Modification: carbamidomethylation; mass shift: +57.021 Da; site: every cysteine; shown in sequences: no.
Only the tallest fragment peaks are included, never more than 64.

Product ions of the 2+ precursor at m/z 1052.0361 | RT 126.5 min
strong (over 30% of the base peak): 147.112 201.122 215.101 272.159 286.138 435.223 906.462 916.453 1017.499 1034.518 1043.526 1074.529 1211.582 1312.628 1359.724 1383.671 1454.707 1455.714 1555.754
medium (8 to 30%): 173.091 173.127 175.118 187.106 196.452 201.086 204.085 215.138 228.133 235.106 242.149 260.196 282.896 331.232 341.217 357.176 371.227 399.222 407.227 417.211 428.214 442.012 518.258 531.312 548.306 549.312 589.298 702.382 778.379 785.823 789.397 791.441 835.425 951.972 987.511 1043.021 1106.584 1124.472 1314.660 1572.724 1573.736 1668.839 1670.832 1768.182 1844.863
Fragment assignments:
147.112  y1
260.196  y2
331.232  y3
531.312  y5
789.397  y7
1017.499  y9
1074.529  y10
1211.582  y11
1312.628  y12
1383.671  y13
1454.707  y14
1555.754  y15
778.379  y15^2
1668.839  y16
916.453  y17^2
951.972  y18^2
201.122  b2
272.159  b3
435.223  b4
548.306  b5
1314.660  b13
417.211  b4-H2O
702.382  b7-H2O
173.127  a2
407.227  a4
1043.021  precursor-H2O^2
1043.526  precursor-NH3^2
173.091  TA internal
201.086  EA internal
215.138  LT internal
235.106  AY internal
286.138  GLD internal
1455.714  y14 isotope
Hits: {"SLAYLTAATHGLDEEAEALK": 0.99}
Formula: C92H147N23O33
Calculated mass: 2102.0532 Da
From protein: Coatomer subunit alpha (COPA, A0A671W9R9)
Species: Sparus aurata
Precursor neutral mass: 2102.058 Da

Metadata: Organism of origin: Sparus aurata. Experimental condition: material: skin mucus; treatment: hypoxia. The proteins underwent trypsin digestion. Tandem mass spectra were obtained on Q Exactive.